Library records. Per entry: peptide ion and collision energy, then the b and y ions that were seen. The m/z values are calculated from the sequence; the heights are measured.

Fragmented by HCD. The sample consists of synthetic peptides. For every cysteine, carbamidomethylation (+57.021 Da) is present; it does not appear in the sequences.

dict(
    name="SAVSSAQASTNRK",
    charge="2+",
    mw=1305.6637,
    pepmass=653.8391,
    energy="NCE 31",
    peak_list=[(159.0764, 36, "b2"), (258.1448, 45, "b3"), (303.2139, 5, "y2"), (345.1768, 21, "b4"), (417.2568, 8, "y3"), (432.2089, 4, "b5"), (438.2383, 8, "y8^2"), (481.7543, 16, "y9^2"), (503.2460, 8, "b6"), (518.3045, 17, "y4"), (525.2703, 72, "y10^2"), (574.8046, 77, "y11^2"), (605.3365, 44, "y5"), (610.3231, 7, "y12^2"), (631.3046, 6, "b7"), (676.3737, 62, "y6"), (702.3417, 5, "b8"), (804.4323, 62, "y7"), (875.4694, 46, "y8"), (962.5014, 51, "y9"), (1049.5334, 100, "y10"), (1148.6018, 13, "y11")]
)

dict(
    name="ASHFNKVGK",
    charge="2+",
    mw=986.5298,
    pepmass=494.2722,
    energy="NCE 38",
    peak_list=[(147.1128, 100, "y1"), (159.0764, 22, "b2"), (204.1343, 61, "y2"), (296.1353, 23, "b3"), (303.2027, 19, "y3"), (415.2376, 33, "y7^2"), (421.2194, 5, "b8^2"), (431.2976, 6, "y4"), (443.2037, 6, "b4"), (458.7536, 5, "y8^2"), (545.3406, 11, "y5"), (557.2466, 10, "b5"), (692.4090, 28, "y6"), (841.4315, 8, "b8")]
)

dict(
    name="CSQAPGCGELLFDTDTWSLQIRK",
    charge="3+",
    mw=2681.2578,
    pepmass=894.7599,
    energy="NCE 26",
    peak_list=[(147.1128, 1, "y1"), (248.0699, 10, "b2"), (303.2139, 2, "y2"), (376.1285, 36, "b3"), (447.1656, 37, "b4"), (544.2184, 1, "b5"), (544.3566, 4, "y4"), (624.3408, 1, "y10^2"), (657.4406, 2, "y5"), (744.4727, 4, "y6"), (755.3884, 3, "y12^2"), (811.9305, 1, "y13^2"), (961.5045, 5, "y16^2"), (1031.5996, 7, "y8"), (1041.5199, 2, "y17^2"), (1060.4187, 2, "b10"), (1070.0306, 6, "y18^2"), (1118.5570, 100, "y19^2"), (1146.6266, 1, "y9"), (1154.0756, 21, "y20^2"), (1218.1049, 1, "y21^2"), (1247.6743, 5, "y10"), (1362.7012, 5, "y11"), (1509.7697, 6, "y12"), (1622.8536, 3, "y13")]
)

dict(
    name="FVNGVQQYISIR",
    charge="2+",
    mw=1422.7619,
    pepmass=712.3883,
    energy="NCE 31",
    peak_list=[(175.1190, 22, "y1"), (247.1441, 32, "b2"), (288.2030, 6, "y2"), (361.1870, 10, "b3"), (375.2350, 41, "y3"), (418.2085, 21, "b4"), (454.2534, 4, "y7^2"), (488.3191, 20, "y4"), (651.3824, 31, "y5"), (779.4410, 54, "y6"), (907.4996, 100, "y7"), (936.4574, 3, "b8"), (1006.5680, 13, "y8"), (1063.5895, 35, "y9"), (1177.6324, 63, "y10")]
)

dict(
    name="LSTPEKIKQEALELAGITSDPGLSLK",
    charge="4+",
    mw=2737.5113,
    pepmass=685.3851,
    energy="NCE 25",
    peak_list=[(147.1128, 2, "y1"), (201.1234, 4, "b2"), (260.1969, 1, "y2"), (302.1711, 1, "b3"), (307.6972, 16, "y6^2"), (347.2289, 5, "y3"), (365.2107, 3, "y7^2"), (408.7267, 2, "y8^2"), (409.2311, 1, "b11^3"), (459.2505, 24, "y9^2"), (460.3130, 1, "y4"), (489.9400, 3, "b13^3"), (513.3031, 1, "b9^2"), (515.7926, 3, "y10^2"), (517.3344, 2, "y5"), (527.6346, 4, "b14^3"), (528.2664, 1, "b5"), (544.3033, 1, "y11^2"), (551.3137, 6, "b15^3"), (570.3209, 7, "b16^3"), (577.8244, 1, "b10^2"), (579.8219, 2, "y12^2"), (608.0155, 2, "b17^3"), (613.3430, 1, "b11^2"), (614.3872, 74, "y6"), (636.3639, 6, "y13^2"), (641.6981, 31, "b18^3"), (656.3614, 2, "b6"), (657.3650, 1, "y19^3"), (669.8850, 3, "b12^2"), (709.0511, 1, "b20^3"), (729.4141, 24, "y7"), (734.4063, 17, "b13^2"), (741.4020, 1, "b21^3"), (769.4454, 4, "b7"), (790.9484, 17, "b14^2"), (798.1038, 1, "b23^3"), (816.4462, 43, "y8"), (826.4669, 15, "b15^2"), (827.1145, 1, "b24^3"), (846.8057, 1, "y24^3"), (854.9776, 100, "b16^2"), (897.5404, 6, "b8"), (911.5197, 32, "b17^2"), (917.4938, 60, "y9"), (962.0435, 3, "b18^2"), (1030.5779, 2, "y10"), (1063.0730, 5, "b20^2"), (1087.5994, 8, "y11"), (1140.1101, 2, "b22^2"), (1154.6416, 1, "b10"), (1158.6365, 1, "y12"), (1225.6787, 1, "b11"), (1338.7627, 1, "b12")]
)

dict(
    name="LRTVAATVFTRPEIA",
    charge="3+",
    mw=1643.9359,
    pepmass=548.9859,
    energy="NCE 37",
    peak_list=[(186.1237, 3, "b3^2"), (203.1390, 19, "y2"), (371.2401, 3, "b3"), (429.2344, 8, "y4"), (470.3085, 9, "b4"), (541.3456, 28, "b5"), (585.3355, 10, "y5"), (608.8617, 7, "b11^2"), (612.3828, 42, "b6"), (686.3832, 57, "y6"), (713.4304, 58, "b7"), (721.9094, 53, "b13^2"), (778.4514, 3, "b14^2"), (812.4988, 20, "b8"), (833.4516, 100, "y7"), (932.5200, 16, "y8")]
)

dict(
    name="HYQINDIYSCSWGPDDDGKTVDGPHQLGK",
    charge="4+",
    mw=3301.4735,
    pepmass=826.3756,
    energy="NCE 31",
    peak_list=[(147.1128, 17, "y1"), (204.1343, 14, "y2"), (301.1295, 15, "b2"), (317.2183, 14, "y3"), (368.7086, 10, "y7^2"), (386.1747, 15, "b6^2"), (429.1881, 16, "b3"), (442.7167, 11, "b7^2"), (445.2769, 13, "y4"), (542.2722, 18, "b4"), (656.3151, 11, "b5"), (676.3519, 11, "y13^2"), (736.4100, 63, "y7"), (771.3420, 100, "b6"), (791.3788, 15, "y15^2"), (839.9052, 31, "y16^2"), (851.4370, 24, "y8"), (868.4159, 89, "y17^2"), (884.4261, 93, "b7"), (950.5054, 10, "y9"), (961.4556, 25, "y18^2"), (1004.9716, 23, "y19^2"), (1051.5531, 24, "y10"), (1084.9869, 14, "y20^2"), (1210.0345, 12, "y22^2"), (1236.6696, 13, "y12")]
)

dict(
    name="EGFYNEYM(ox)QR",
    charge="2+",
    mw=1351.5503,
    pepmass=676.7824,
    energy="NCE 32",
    peak_list=[(175.1190, 18, "y1"), (187.0713, 43, "b2"), (303.1775, 21, "y2"), (334.1397, 33, "b3"), (450.2129, 35, "y3"), (497.2031, 3, "b4"), (510.2162, 5, "y7^2"), (583.7504, 1, "y8^2"), (611.2460, 2, "b5"), (613.2762, 71, "y4"), (740.2886, 1, "b6"), (742.3188, 57, "y5"), (856.3618, 100, "y6"), (1019.4251, 48, "y7"), (1166.4935, 4, "y8"), (1223.5150, 2, "y9")]
)

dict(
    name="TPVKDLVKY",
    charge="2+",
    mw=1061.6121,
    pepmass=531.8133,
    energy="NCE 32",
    peak_list=[(182.0812, 100, "y1"), (199.1077, 25, "b2"), (298.1761, 10, "b3"), (310.1761, 37, "y2"), (426.2711, 8, "b4"), (441.2764, 8, "b8^2"), (481.2895, 40, "y8^2"), (541.2980, 13, "b5"), (637.3555, 8, "y5"), (654.3821, 19, "b6"), (753.4505, 52, "b7"), (765.4505, 22, "y6"), (864.5189, 9, "y7")]
)

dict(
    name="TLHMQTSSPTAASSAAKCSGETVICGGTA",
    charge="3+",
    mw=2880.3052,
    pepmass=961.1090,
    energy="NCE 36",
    peak_list=[(191.1026, 24, "y2"), (352.1979, 100, "b3"), (465.1762, 25, "y5"), (483.2384, 21, "b4"), (611.2970, 34, "b5"), (657.3113, 14, "b13^2"), (712.3447, 29, "b6"), (799.3767, 18, "b7"), (886.4088, 30, "b8"), (1542.7217, 13, "b16")]
)

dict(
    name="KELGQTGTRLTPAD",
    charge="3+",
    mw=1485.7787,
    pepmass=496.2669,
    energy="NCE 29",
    peak_list=[(134.0448, 59, "y1"), (205.0819, 6, "y2"), (258.1448, 2, "b2"), (278.6581, 1, "b5^2"), (302.1347, 22, "y3"), (329.1819, 1, "b6^2"), (371.2289, 3, "b3"), (387.2112, 1, "y7^2"), (403.1823, 1, "y4"), (428.2504, 2, "b4"), (486.2671, 4, "b9^2"), (542.8091, 7, "b10^2"), (556.3090, 4, "b5"), (593.3329, 100, "b11^2"), (615.3279, 1, "y12^2"), (641.8593, 7, "b12^2"), (657.3566, 1, "b6"), (672.3675, 1, "y6"), (677.3779, 55, "b13^2"), (714.3781, 1, "b7"), (773.4152, 2, "y7"), (815.4258, 2, "b8"), (830.4366, 2, "y8"), (931.4843, 1, "y9"), (1185.6586, 1, "b11")]
)

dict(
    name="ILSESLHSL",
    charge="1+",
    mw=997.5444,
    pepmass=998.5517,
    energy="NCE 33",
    peak_list=[(219.1339, 4, "y2"), (227.1754, 10, "b2"), (314.2074, 9, "b3"), (356.1928, 100, "y3"), (443.2500, 6, "b4"), (469.2769, 9, "y4"), (530.2820, 20, "b5"), (556.3090, 12, "y5"), (643.3661, 7, "b6"), (685.3515, 5, "y6"), (772.3835, 15, "y7"), (780.4250, 41, "b7"), (867.4570, 28, "b8"), (885.4677, 11, "y8")]
)

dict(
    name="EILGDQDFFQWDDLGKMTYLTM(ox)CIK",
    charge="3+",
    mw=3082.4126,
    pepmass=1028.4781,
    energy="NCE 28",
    peak_list=[(243.1339, 100, "b2"), (668.3106, 31, "y5"), (737.8770, 27, "y12^2"), (944.4580, 30, "y7"), (945.9435, 63, "y15^2"), (1009.9728, 31, "y16^2"), (1045.5056, 23, "y8"), (1083.5071, 59, "y17^2"), (1157.0413, 42, "y18^2"), (1176.5461, 30, "y9"), (1214.5547, 80, "y19^2"), (1278.5840, 41, "y20^2"), (1336.0975, 36, "y21^2"), (1364.6083, 82, "y22^2")]
)